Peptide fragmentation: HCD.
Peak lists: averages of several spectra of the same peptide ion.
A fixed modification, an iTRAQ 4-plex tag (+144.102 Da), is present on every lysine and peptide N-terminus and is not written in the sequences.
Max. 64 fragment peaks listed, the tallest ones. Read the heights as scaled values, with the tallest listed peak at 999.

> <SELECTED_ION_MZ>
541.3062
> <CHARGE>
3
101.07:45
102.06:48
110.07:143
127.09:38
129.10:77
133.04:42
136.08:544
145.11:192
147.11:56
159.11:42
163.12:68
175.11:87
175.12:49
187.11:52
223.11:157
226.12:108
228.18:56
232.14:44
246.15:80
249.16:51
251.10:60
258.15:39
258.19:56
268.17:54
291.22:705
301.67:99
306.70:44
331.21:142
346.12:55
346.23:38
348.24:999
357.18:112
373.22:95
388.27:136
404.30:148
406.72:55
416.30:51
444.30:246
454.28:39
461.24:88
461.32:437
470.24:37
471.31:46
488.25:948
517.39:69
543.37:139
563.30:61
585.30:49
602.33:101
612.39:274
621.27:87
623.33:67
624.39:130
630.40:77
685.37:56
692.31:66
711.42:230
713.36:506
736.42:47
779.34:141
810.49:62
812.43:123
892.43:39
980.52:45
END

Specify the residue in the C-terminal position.
That is lysine (K).

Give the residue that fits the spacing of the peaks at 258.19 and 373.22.
The spacing of 115.03 matches aspartate (D), whose residue mass is 115.03.

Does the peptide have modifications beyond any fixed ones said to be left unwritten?
Negative.

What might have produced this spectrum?
#1 LDDPQVVSYLGK (high, 99%)

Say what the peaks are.
Imm-Q (101.07), Imm-Y (136.08), intact tag (145.11), internal VS-CO (159.11), internal VS (187.11), internal SY-CO (223.11), internal PQ (226.12), internal SY (251.10), b1 (258.19), y1 (291.22), y2-NH3 (331.21), y2 (348.24), b2 (373.22), y3-NH3 (444.30), y3 (461.32), b3-H2O (470.24), b3 (488.25), b4 (585.30), y4 (624.39), a5 (685.37), y5 (711.42), b5 (713.36), y6 (810.49), b6 (812.43), b8-H2O (980.52)

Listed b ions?
b1, b2, b3, b4, b5 and b6.